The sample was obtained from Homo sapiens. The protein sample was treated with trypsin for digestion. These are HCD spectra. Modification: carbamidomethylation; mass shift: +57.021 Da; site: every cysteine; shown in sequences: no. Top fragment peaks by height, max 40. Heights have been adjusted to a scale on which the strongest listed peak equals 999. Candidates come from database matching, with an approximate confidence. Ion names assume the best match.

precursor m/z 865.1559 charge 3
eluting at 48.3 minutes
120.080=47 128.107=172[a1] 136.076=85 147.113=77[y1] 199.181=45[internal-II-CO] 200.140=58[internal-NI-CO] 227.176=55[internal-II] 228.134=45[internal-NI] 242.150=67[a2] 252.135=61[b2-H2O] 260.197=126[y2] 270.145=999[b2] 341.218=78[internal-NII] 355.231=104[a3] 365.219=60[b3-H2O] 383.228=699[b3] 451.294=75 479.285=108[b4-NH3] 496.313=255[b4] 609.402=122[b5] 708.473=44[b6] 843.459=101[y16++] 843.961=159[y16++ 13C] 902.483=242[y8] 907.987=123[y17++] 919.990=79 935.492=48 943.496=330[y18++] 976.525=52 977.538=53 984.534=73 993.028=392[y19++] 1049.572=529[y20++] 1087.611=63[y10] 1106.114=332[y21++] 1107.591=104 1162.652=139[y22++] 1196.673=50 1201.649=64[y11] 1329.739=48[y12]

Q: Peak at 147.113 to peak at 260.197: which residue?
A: Observed difference: 113.084. Matching residue: leucine or isoleucine (L/I). Residue mass: 113.084.

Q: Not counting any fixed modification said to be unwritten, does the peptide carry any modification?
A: Yes, it bears acetylation on the N-terminus.

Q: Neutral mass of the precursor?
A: In daltons, 2592.446, from (m/z − 1.00728) × 3.

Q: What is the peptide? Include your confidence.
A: [Acetyl]-LNIIIVAEGAIDKNGKPITSEDIK (0.99)